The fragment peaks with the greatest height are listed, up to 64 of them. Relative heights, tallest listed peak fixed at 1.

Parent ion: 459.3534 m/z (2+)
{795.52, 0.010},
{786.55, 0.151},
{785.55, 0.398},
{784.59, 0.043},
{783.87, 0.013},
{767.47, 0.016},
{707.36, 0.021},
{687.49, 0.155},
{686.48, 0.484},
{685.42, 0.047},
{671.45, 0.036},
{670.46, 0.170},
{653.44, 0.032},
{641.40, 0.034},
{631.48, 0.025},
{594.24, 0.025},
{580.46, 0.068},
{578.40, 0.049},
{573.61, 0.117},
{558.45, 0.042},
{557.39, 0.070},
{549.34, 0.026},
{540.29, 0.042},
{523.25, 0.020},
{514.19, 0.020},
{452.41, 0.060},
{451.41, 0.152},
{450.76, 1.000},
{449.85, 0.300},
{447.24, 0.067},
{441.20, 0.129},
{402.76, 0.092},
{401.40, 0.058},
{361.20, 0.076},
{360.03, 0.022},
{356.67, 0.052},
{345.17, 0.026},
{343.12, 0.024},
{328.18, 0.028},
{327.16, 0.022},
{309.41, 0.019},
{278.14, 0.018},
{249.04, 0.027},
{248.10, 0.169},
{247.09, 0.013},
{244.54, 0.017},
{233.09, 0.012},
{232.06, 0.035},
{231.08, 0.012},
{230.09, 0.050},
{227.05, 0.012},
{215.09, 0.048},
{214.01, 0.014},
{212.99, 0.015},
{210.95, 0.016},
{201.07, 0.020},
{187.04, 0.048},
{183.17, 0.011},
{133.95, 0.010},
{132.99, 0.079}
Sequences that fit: {"K(+4.03)VLLVLPK(+4.03)": "99%"}
PTMs: a SILAC label on K1 and a SILAC label on K8 | Chemical formula: C45H76[2H]8N10O9 | Monoisotopic mass: 916.6925 Da | Explained intensity: 64% | Bond coverage: 5 of 7 | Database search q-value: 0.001 | Measured neutral mass: 916.692 Da
Peak annotations: 248.10 -> y2, 361.20 -> y3, 686.48 -> y6, 785.55 -> y7, 232.06 -> b2, 345.17 -> b3, 557.39 -> b5, 670.46 -> b6, 230.09 -> y2-H2O, 215.09 -> b2-NH3, 327.16 -> b3-H2O, 328.18 -> b3-NH3, 441.20 -> b4-NH3, 540.29 -> b5-NH3, 653.44 -> b6-NH3, 450.76 -> prec-H2O 2+, 671.45 -> b6 iso1, 687.49 -> y6 iso1, 786.55 -> y7 iso1

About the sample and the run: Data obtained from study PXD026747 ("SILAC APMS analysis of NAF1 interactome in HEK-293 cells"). The analysed material came from Homo sapiens. Proteolysis was carried out with trypsin. Run on LTQ Orbitrap Elite. MS2 resolution: low (0.5 m/z tolerance).